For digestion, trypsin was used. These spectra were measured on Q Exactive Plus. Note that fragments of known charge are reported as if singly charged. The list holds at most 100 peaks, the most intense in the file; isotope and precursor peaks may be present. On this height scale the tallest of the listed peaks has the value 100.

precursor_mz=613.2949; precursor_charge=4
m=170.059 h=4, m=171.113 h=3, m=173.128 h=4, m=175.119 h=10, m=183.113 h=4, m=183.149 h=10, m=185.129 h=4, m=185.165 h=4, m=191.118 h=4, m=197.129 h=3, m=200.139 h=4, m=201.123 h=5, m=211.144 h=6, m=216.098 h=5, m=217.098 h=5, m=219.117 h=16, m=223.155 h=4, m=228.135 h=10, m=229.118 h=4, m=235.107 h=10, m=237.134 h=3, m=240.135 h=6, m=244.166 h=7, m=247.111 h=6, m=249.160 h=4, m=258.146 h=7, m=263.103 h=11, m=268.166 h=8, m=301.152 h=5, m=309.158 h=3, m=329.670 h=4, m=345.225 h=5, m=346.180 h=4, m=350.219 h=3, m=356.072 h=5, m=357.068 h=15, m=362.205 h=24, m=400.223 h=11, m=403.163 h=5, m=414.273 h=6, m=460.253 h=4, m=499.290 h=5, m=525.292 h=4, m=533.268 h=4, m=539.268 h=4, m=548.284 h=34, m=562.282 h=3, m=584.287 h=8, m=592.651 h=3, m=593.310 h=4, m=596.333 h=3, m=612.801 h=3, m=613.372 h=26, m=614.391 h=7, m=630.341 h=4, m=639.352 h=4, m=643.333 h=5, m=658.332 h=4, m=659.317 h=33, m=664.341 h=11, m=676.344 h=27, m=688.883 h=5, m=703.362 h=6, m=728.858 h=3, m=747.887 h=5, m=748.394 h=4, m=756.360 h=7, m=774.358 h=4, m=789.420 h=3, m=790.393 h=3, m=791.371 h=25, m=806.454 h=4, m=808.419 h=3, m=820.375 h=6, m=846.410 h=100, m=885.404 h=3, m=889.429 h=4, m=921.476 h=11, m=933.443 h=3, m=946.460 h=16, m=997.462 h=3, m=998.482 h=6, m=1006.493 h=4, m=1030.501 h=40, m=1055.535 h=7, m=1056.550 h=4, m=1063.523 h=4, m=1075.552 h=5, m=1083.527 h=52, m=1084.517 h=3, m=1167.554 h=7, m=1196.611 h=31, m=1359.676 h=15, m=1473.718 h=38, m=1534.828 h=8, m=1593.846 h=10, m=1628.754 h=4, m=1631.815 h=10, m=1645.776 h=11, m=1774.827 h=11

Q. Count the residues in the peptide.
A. 20 amino acid residues.

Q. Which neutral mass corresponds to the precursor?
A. 2449.150 Da = 4 × (m/z − 1.00728).

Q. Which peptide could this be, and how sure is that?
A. KTAIC(cam)GTDVHIYNWDQWSQK
Confidence in the match: high, 99%

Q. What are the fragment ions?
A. 258.146 y2-NH3; 329.670 y5-H2O^2; 350.219 int(VHI); 362.205 y3; 414.273 b4; 533.268 b10-H2O^2; 548.284 y4; 658.332 y5-H2O; 659.317 y5-NH3; 676.344 y5; 791.371 y6; 946.460 b9; 1055.535 a10; 1083.527 b10; 1196.611 b11; 1359.676 b12; 1473.718 b13; 1774.827 b15